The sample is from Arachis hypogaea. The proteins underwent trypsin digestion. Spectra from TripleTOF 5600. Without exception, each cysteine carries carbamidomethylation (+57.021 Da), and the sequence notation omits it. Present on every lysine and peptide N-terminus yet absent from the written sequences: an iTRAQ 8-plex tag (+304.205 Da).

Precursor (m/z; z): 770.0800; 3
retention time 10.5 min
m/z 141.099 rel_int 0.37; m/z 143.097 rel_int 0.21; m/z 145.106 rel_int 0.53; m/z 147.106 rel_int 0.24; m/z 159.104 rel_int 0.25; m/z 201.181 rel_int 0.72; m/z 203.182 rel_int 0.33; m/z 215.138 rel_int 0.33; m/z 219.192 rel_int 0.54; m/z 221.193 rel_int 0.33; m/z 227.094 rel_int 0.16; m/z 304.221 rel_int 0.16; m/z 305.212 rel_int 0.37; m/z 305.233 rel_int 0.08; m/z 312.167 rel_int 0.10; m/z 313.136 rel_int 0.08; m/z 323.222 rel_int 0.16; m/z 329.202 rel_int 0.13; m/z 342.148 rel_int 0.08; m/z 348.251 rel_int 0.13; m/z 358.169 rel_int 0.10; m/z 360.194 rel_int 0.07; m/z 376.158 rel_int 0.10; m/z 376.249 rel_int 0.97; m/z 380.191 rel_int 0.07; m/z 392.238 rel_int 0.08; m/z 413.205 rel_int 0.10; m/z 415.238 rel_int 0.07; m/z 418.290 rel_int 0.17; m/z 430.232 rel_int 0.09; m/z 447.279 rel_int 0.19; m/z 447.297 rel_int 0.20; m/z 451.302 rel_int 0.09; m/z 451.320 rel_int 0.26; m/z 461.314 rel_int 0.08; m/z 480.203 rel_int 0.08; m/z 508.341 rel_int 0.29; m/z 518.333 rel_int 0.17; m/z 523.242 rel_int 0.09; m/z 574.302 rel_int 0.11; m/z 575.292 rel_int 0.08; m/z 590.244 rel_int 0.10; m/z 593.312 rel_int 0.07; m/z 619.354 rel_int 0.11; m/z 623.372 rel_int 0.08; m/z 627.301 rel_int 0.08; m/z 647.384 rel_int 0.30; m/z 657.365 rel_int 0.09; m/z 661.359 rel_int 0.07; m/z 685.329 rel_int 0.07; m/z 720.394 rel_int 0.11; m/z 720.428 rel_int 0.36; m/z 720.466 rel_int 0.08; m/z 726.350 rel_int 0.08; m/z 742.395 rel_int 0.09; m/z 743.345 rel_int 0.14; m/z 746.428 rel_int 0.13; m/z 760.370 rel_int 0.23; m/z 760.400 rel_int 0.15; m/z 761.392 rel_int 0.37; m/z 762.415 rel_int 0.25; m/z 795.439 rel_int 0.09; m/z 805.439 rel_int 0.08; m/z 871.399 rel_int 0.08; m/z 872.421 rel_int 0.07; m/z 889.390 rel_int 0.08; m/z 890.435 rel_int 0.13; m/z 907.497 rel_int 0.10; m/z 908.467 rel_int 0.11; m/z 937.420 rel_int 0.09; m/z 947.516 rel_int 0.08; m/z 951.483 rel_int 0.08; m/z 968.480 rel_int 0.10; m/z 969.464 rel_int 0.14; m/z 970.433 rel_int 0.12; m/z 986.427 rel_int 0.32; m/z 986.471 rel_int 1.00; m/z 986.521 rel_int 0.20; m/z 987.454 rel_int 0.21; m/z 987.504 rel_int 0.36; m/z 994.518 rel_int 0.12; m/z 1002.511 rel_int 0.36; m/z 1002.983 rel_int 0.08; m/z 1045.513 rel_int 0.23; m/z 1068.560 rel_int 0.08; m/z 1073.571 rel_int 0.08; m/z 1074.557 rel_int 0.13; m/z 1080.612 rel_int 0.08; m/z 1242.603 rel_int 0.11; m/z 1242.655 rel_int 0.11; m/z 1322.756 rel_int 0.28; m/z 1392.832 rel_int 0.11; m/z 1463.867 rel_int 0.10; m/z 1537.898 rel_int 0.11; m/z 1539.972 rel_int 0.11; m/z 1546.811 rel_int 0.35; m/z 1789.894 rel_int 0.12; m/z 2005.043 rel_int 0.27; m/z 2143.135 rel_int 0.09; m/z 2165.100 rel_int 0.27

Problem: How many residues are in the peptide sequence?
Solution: The peptide is 17 residues long.

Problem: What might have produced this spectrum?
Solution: {"AAAEDAGKPEWGSTGPR": 0.99}

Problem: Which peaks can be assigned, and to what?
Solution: 986.471: y9, 376.249: b1, 305.212: intact tag, 1546.811: y12, 1322.756: b8, 760.370: y7, 447.279: b2, 518.333: b3, 743.345: y7-NH3, 348.251: a1, 890.435: b7, 574.302: y6, 312.167: y3-NH3, 871.399: y8-H2O

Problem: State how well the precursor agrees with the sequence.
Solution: The calculated value is m/z 770.0762, and the resulting error is +4.9 ppm.

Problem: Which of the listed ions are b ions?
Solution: b1, b2, b3, b7 and b8.

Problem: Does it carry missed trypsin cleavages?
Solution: It has none.

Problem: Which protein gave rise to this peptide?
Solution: Beta-amylase (Ahy_B05g075689, A0A444Z1U4), residues 337 to 353 (not unique: other genes encoding it, 1).